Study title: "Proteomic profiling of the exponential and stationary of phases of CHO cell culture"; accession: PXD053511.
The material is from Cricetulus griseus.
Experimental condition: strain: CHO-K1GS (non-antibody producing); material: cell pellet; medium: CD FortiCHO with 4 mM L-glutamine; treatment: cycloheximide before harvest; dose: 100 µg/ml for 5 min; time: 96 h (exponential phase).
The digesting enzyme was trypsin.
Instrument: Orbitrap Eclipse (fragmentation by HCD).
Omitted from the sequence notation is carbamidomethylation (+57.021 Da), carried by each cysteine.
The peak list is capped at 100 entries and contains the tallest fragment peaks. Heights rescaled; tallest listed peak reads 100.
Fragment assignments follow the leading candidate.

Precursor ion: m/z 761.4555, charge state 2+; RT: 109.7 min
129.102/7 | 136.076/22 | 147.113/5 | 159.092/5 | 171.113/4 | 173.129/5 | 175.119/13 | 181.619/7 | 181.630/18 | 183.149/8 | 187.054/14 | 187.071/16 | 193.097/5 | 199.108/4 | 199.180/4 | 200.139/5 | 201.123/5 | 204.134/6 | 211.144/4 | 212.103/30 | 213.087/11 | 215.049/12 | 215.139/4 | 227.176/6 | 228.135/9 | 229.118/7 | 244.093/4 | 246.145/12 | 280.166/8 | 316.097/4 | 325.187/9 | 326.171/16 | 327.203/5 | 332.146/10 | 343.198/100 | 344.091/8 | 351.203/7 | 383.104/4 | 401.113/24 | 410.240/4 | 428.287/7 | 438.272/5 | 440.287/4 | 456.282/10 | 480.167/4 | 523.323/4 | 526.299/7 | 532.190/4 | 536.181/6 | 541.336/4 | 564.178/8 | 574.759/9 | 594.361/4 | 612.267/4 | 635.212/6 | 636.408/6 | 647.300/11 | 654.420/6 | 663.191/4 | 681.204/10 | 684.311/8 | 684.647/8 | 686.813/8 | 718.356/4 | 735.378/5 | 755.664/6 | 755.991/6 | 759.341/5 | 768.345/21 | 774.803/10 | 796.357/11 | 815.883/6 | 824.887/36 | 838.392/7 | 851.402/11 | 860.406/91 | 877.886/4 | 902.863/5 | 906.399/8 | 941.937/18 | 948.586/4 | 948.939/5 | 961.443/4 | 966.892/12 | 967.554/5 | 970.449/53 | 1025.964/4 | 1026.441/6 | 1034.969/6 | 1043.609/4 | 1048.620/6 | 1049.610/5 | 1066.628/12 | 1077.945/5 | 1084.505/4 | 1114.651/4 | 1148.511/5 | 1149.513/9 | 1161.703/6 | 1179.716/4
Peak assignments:
- y(2), 246.145
- y(3), 343.198
- y(4), 456.282
- b(2), 227.176
- b(5), 440.287
- b(6), 541.336
- b(7), 654.420
- b(11), 967.554
- b(12), 1066.628
- b(13), 1179.716
- y(2)-H2O, 228.135
- y(2)-NH3, 229.118
- y(3)-H2O, 325.187
- y(3)-NH3, 326.171
- y(4)-H2O, 438.272
- b(6)-H2O, 523.323
- b(7)-H2O, 636.408
- b(12)-H2O, 1048.620
- b(13)-H2O, 1161.703
- a(2), 199.180
- int LGGV, 327.203
Peptide call: LLGGVTIAQGGVLPNI
How sure: 0.99
Mods: none
Calculated monoisotopic mass: 1520.8926 Da
Precursor error: +2.5 ppm
Bonds covered: 8 of 15
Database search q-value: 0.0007
Neutral mass: 1520.896 Da
Peptide ends: one end was not made by the enzyme
Stretches of unproven order: G3-V5, A8-G11, N15-I16